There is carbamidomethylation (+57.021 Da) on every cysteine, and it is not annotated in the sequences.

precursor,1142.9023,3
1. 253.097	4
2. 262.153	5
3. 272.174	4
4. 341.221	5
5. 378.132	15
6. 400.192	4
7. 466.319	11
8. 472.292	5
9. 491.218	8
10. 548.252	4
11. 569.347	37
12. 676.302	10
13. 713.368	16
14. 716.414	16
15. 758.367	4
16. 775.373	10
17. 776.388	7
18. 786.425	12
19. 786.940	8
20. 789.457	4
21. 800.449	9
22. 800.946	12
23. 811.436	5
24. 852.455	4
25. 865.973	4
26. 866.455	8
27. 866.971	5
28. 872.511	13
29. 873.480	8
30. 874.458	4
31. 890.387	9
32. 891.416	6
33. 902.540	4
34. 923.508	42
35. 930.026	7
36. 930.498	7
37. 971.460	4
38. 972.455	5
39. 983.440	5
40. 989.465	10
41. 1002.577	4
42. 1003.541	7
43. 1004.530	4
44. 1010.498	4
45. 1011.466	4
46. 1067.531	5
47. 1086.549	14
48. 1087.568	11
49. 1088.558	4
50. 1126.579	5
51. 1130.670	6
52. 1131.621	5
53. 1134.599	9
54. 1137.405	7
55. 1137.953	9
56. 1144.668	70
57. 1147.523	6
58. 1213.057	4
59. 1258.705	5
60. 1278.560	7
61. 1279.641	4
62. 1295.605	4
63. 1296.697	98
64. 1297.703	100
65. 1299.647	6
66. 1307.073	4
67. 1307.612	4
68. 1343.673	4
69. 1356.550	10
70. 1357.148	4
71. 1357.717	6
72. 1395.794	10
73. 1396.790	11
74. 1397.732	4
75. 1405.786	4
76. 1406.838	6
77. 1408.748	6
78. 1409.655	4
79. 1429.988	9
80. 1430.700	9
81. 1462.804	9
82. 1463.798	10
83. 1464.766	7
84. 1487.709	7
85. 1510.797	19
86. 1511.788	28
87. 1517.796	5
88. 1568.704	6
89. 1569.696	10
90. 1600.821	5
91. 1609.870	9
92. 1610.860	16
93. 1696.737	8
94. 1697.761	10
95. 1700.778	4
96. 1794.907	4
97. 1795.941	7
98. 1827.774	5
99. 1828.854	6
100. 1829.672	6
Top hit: RVPLPPELVEQFGHMQCNCMMGVFPPISR
Match confidence: confident, 99%
Chemical formula: C150H236N42O40S5; Monoisotopic mass: 3425.6328 Da; Matched intensity: 19%; Bond coverage: 17 of 28; Source protein: Nuclear pore complex protein Nup155 (NUP155, O75694); Organism: Homo sapiens; Precursor neutral mass: 3425.685 Da; Residues whose order the peaks leave open: R1-L4, P5-E7, V9-E10, C17-C19, G22-V23, P26-I27, S28-R29
Ions assigned:
262.153  y2
466.319  b4
472.292  y4
569.347  y5
716.414  y6
789.457  b7
800.449  b14++
800.946  b14++ iso1
865.973  b15++
872.511  y8
902.540  b8
1003.541  y9
1130.670  b10
1134.599  y10
1258.705  b11
1405.786  b12
1462.804  b13
1463.798  b13 iso1
1568.704  y13
1569.696  y13 iso1
1696.737  y14
1827.774  y15

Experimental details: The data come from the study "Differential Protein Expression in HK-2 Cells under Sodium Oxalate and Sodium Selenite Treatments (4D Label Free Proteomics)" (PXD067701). The specimen is from Homo sapiens. Recorded for this sample: strain: HK-2; material: cells. The proteins underwent trypsin digestion. These are HCD spectra acquired on Q Exactive.